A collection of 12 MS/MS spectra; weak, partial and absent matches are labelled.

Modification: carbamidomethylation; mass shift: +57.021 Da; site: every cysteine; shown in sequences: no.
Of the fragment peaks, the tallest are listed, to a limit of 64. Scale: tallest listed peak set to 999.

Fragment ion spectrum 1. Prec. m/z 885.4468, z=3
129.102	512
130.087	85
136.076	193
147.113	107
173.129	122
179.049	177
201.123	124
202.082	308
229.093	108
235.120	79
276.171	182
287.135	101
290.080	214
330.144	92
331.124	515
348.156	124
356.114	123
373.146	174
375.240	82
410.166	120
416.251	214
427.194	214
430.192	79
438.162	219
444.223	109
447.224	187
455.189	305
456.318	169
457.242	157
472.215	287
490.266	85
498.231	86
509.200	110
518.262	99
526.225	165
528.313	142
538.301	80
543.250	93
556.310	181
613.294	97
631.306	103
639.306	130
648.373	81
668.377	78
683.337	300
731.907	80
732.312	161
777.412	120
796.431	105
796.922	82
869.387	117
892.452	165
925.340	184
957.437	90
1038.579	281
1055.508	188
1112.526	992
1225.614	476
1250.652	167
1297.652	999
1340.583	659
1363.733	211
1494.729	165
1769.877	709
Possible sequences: none found

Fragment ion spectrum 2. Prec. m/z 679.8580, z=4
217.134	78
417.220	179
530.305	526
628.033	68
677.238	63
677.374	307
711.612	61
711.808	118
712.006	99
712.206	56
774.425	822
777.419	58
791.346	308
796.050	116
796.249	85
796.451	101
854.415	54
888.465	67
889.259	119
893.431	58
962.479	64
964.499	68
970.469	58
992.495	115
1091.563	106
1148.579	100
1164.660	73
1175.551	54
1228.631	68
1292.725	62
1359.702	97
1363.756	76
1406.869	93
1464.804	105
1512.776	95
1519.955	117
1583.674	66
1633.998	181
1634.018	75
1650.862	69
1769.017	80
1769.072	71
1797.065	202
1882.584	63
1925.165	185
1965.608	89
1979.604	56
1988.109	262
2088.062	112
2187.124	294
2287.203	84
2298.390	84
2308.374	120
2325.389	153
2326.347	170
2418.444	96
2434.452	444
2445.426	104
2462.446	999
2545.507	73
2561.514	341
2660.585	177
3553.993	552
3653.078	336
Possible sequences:
1. SLSKPTYPGKLDQLVAGGIPCGSNTR | less likely, 35%
2. none of these | more likely than not, 65%
Fragment annotation:
b10^2: 530.305
b7: 777.419
y7: 791.346
y21-NH3: 2187.124

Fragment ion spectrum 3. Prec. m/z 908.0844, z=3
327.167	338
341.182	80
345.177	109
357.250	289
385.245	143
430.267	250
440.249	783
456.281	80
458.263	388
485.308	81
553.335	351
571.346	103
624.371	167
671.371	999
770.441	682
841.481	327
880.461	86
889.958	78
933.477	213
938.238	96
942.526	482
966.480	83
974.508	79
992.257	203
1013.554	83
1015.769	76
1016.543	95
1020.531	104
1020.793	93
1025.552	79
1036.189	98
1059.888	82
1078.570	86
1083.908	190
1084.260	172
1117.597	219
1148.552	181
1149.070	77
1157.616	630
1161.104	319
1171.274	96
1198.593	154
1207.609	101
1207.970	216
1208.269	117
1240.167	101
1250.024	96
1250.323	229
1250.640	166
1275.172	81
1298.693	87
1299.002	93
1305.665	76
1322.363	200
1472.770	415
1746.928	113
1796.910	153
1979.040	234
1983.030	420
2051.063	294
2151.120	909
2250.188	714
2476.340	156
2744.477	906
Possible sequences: none found

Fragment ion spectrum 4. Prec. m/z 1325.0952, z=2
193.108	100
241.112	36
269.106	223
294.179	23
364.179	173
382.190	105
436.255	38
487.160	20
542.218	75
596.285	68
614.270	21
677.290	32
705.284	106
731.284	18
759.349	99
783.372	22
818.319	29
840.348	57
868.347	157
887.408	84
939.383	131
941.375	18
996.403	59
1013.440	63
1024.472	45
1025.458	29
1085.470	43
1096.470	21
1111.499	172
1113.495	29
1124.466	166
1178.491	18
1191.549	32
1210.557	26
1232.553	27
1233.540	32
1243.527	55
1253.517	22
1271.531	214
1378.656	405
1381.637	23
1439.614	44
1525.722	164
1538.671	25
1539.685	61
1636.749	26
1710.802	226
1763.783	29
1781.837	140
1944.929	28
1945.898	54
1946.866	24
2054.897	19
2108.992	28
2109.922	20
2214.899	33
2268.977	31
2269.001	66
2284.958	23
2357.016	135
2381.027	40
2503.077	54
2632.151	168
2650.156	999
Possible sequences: no confident match

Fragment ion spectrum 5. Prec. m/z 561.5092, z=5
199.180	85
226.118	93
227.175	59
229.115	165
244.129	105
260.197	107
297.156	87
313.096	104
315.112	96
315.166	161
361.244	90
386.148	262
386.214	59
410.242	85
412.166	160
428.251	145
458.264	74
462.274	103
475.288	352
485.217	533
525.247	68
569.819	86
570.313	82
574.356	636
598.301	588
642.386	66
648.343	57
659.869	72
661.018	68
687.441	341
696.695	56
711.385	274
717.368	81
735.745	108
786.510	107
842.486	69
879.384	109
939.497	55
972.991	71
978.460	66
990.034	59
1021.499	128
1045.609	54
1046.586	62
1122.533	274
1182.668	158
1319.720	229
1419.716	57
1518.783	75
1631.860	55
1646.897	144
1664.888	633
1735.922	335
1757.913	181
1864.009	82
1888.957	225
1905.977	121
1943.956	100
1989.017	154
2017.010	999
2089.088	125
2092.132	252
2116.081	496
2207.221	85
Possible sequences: unidentified

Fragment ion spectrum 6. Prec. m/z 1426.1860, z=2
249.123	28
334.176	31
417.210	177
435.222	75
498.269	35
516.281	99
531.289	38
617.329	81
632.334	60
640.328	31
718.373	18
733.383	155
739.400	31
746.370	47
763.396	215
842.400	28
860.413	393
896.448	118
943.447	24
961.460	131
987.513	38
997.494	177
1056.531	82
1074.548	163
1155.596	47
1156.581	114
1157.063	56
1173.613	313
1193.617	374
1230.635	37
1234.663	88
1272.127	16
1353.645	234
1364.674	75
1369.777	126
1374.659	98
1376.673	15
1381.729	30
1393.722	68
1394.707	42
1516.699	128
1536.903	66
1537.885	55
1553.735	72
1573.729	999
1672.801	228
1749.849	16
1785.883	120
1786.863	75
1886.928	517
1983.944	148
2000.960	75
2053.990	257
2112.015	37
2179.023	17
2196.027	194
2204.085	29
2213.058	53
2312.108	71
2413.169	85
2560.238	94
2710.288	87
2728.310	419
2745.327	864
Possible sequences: no confident match

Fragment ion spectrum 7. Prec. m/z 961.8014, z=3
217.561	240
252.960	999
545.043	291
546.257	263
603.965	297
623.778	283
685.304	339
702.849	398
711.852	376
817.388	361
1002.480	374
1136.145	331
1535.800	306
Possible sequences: not identified

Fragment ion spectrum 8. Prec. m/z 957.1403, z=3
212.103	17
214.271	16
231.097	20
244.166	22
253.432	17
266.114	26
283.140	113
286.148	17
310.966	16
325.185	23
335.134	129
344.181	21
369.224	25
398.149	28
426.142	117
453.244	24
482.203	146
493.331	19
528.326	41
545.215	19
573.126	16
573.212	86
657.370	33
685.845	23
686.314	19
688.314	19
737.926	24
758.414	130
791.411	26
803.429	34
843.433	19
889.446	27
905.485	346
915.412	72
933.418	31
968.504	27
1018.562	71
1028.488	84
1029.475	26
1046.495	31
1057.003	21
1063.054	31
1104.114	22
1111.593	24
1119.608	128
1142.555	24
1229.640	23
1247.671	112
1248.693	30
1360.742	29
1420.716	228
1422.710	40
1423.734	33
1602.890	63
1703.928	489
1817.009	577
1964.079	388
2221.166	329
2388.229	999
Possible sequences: none found

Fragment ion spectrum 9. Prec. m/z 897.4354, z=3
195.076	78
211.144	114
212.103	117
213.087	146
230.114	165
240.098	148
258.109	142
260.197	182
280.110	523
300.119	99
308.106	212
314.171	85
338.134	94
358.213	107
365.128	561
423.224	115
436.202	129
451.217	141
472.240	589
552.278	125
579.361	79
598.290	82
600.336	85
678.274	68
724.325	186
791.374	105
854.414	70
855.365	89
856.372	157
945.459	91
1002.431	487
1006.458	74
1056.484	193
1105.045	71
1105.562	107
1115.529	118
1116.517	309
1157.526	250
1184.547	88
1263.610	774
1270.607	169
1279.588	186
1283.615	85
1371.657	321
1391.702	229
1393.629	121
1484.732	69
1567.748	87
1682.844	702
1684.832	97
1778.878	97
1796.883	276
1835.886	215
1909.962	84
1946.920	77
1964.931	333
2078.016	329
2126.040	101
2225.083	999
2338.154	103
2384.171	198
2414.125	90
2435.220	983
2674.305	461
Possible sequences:
1. CFGVTDTLNPTLTLTSDCDKLYR | almost certain, 99%
Elemental formula: C115H184N30O40S2
Protein: EGF-like domain-containing protein (NEMVEDRAFT_v1g213913, A7SKZ9)
Protein positions: 99-121
Fragment annotation:
a2: 280.110
b2: 308.106
b3: 365.128
y4: 579.361
y6: 854.414
y8: 1056.484
y19-H2O^2: 1105.045
y9: 1157.526
y10: 1270.607
y11: 1371.657
y12: 1484.732
y14: 1682.844
y15-H2O: 1778.878
y15: 1796.883
y16: 1909.962
y18: 2126.040

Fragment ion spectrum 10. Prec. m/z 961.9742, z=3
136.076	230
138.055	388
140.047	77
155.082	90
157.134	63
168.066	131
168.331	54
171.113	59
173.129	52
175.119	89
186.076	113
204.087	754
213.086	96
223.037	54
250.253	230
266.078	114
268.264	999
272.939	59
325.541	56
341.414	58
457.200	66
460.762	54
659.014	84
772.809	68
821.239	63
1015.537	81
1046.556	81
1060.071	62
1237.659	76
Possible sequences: not identified

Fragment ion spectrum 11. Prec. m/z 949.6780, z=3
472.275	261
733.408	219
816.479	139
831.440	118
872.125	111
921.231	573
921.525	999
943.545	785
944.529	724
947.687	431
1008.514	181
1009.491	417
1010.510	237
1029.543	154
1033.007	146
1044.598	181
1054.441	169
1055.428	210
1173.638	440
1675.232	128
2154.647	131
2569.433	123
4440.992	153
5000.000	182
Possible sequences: no peptide assigned

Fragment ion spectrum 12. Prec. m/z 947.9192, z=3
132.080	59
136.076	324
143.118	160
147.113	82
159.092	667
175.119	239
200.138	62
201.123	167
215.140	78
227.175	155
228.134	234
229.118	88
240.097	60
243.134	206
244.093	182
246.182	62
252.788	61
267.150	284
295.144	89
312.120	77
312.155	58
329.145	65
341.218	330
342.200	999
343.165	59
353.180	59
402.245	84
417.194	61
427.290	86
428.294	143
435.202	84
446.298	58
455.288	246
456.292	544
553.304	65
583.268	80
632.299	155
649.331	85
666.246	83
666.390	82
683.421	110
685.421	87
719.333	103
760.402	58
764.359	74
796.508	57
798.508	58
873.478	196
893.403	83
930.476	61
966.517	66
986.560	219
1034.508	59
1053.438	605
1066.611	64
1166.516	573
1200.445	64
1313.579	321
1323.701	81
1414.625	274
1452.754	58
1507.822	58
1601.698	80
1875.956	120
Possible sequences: no reliable match

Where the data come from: The biological material was derived from Nematostella vectensis. For digestion, trypsin was used. Instrument for these spectra: Q Exactive. Note that fragments of known charge are reported as if singly charged.